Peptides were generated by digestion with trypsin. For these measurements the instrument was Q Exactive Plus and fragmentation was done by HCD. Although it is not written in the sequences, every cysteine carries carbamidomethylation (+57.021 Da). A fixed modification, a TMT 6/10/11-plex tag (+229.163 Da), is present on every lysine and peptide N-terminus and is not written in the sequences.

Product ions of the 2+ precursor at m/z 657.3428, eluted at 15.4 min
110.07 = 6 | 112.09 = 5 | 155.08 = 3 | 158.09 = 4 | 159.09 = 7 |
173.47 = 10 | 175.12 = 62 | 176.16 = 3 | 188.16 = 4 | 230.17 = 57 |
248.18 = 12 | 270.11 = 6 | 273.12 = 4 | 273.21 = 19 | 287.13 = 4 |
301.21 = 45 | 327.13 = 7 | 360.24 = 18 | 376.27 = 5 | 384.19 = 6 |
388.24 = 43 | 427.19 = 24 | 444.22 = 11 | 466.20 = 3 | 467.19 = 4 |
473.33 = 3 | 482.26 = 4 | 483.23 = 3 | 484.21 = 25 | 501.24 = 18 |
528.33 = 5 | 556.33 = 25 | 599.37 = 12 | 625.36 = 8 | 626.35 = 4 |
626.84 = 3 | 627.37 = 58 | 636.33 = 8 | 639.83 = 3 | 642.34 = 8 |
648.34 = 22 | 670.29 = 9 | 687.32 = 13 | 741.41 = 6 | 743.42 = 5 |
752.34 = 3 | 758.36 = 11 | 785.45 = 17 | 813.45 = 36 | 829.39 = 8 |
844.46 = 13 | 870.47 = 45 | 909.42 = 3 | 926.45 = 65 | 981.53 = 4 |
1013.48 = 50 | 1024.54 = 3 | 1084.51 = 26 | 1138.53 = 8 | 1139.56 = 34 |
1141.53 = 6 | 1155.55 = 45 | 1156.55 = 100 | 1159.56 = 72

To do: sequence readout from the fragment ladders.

Converting the precursor at m/z 657.3428 (2+) to neutral mass gives 1312.671 Da.

y series (read from the C-terminus; start 19.018, water plus a proton):
y1 175.12: +156.10 = R
y(n) 444.22: +269.10 = an open gap
y(n) 501.24: +57.02 = G
y(n) 687.32: +186.08 = W
y(n) 758.36: +71.04 = A
y(n) 829.39: +71.03 = A
y(n) 926.45: +97.06 = P
y(n) 1013.48: +87.03 = S
Last y ion to whole peptide (MH+): 300.20 = A with the terminal +229.16

b series, read from the N-terminus, beginning at a proton (1.007):
b1 301.21: +300.20 = A with the terminal +229.16
b2 388.24: +87.03 = S
b4 556.33: +168.09 = a gap that fits A + P (order open)
b5 627.37: +71.04 = A
b6 813.45: +186.08 = W
b7 870.47: +57.02 = G
b9 1024.54: +154.07 = a gap that fits G + P (order open)
b10 1139.56: +115.02 = D
Step from the final b ion to the whole peptide (MH+ - H2O): 156.11 = R

Together the steps give ASPAAWG(154.07 Da)DR, with each open stretch written as its mass.

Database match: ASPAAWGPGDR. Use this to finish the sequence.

The gap of 154.07 is PG, calculated 154.074.
Peptide mass: 1312.673 Da (calculated).

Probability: 99%
Matched peaks:
112.09,imm. R-NH3
155.08,GP internal
158.09,y1-NH3
159.09,imm. W
175.12,y1
230.17,tag ion
270.11,PGD internal
273.12,y2-NH3
273.21,a1
301.21,b1
327.13,GPGD internal
360.24,a2
388.24,b2
427.19,y4-NH3
444.22,y4
483.23,y5-H2O
484.21,y5-NH3
501.24,y5
528.33,a4
556.33,b4
599.37,a5
627.37,b5
648.34,precursor-H2O(2+)
670.29,y6-NH3
687.32,y6
758.36,y7
785.45,a6
813.45,b6
829.39,y8
870.47,b7
909.42,y9-NH3
926.45,y9
1013.48,y10
1024.54,b9
1139.56,b10